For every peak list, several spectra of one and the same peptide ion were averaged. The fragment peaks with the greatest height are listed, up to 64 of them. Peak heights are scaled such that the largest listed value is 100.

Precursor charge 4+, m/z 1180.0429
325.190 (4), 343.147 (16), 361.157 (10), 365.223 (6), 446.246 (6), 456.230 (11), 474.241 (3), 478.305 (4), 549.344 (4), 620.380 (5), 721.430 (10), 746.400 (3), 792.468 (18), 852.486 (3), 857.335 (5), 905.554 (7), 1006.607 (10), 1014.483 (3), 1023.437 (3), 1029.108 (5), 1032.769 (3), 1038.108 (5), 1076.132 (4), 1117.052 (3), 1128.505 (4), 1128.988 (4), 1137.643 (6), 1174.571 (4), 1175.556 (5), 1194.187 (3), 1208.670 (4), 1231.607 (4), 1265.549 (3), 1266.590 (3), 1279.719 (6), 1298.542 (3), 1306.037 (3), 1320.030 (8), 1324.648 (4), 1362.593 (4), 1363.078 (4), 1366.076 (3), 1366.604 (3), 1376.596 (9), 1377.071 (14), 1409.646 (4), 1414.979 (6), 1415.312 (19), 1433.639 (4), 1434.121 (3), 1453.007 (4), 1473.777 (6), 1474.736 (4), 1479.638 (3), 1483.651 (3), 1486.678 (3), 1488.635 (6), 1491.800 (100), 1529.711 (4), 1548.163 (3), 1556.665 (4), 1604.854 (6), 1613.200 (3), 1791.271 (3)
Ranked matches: {"GATIC[+57.0215]WGDDYISC[+57.0215]TRGELNAIDM[+15.9949]DMNHIPDAAMTIATAALFAK": "tentative", "GATIC[+57.0215]WGDDYISC[+57.0215]TRGELNAIDMDM[+15.9949]NHIPDAAMTIATAALFAK": "speculative", "GATIC[+57.0215]W[+15.9949]GDDYISC[+57.0215]TRGELNAIDMDMNHIPDAAMTIATAALFAK": "speculative"}
Annotated peaks for the leading candidate: 325.190 is b4-H2O, 343.147 is int ISC[+57.0215]-H2O, 361.157 is int ISC[+57.0215], 365.223 is y3, 478.305 is y4, 549.344 is y5, 620.380 is y6, 721.430 is y7, 746.400 is y15++, 792.468 is y8, 905.554 is y9, 1006.607 is y10, 1076.132 is b28+++, 1137.643 is y11, 1175.556 is parent-H2O++++, 1194.187 is b32+++, 1208.670 is y12, 1279.719 is y13, 1324.648 is y36+++, 1366.076 is b24++, 1366.604 is b37+++, 1473.777 is y15-H2O, 1479.638 is b26-H2O++, 1488.635 is b26++, 1491.800 is y15, 1548.163 is b27-H2O++, 1604.854 is y16

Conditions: The origin of the sample is Escherichia coli. Acquired with HCD fragmentation.